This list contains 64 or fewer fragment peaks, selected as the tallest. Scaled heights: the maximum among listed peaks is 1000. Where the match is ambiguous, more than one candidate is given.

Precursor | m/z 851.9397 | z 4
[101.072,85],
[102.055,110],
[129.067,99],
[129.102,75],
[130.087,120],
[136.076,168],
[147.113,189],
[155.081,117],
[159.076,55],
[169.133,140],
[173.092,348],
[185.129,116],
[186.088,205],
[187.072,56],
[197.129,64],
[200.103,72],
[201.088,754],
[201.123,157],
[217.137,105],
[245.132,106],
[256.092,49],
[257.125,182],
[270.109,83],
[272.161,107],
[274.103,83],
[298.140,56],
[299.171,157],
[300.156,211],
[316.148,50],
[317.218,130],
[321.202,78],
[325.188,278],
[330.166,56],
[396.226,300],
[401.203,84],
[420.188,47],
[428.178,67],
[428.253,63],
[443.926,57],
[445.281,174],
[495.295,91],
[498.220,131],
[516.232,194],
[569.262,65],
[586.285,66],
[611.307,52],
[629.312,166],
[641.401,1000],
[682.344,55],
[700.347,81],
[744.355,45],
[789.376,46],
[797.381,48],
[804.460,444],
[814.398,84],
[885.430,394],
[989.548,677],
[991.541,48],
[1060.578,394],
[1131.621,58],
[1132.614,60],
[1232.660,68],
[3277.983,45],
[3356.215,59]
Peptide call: AEVTDIANAILDGTSAIMLSGETAAGQYPVQAVK, 99%
Modified residues: none
Chemical formula: C147H242N38O52S
Monoisotopic mass: 3403.7181 Da
Bond coverage: 17 of 33
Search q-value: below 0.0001
Protein: Pyruvate kinase (pyk, A0AAE6M8U2)
Order not fixed by the main ion series: A1-E2, I10-E22, G26-Q27, P29-V30, A32-V33
Peak assignments: [(101.072, "imm Q"), (102.055, "imm E"), (129.067, "internal AG"), (129.102, "y1-H2O"), (130.087, "y1-NH3"), (136.076, "imm Y"), (147.113, "y1"), (159.076, "internal GT"), (169.133, "internal PV-CO"), (173.092, "a2"), (185.129, "internal IA"), (186.088, "internal AN"), (187.072, "internal GE"), (197.129, "internal PV"), (200.103, "internal QA"), (201.088, "b2"), (201.123, "internal VT"), (217.137, "internal IM-CO"), (245.132, "internal IM"), (256.092, "internal DGT-H2O"), (257.125, "internal ANA"), (272.161, "a3"), (274.103, "internal DGT"), (298.140, "internal VTD-H2O"), (299.171, "internal IAN"), (300.156, "b3"), (316.148, "internal VTD"), (317.218, "y3"), (321.202, "y6 2+"), (325.188, "internal PVQ"), (330.166, "internal EVT"), (396.226, "internal PVQA"), (401.203, "b4"), (420.188, "internal AGQY"), (428.253, "y4-NH3"), (445.281, "y4"), (495.295, "internal PVQAV"), (498.220, "b5-H2O"), (516.232, "b5"), (611.307, "b6-H2O"), (629.312, "b6"), (641.401, "y6"), (682.344, "b7-H2O"), (700.347, "b7"), (797.381, "b8-NH3"), (804.460, "y7"), (814.398, "b8"), (885.430, "b9"), (989.548, "y9"), (1060.578, "y10"), (1131.621, "y11"), (1232.660, "y12")]

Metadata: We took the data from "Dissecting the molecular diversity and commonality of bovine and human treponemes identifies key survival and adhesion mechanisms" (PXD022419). Digestion of the proteins employed trypsin. Run on Q Exactive.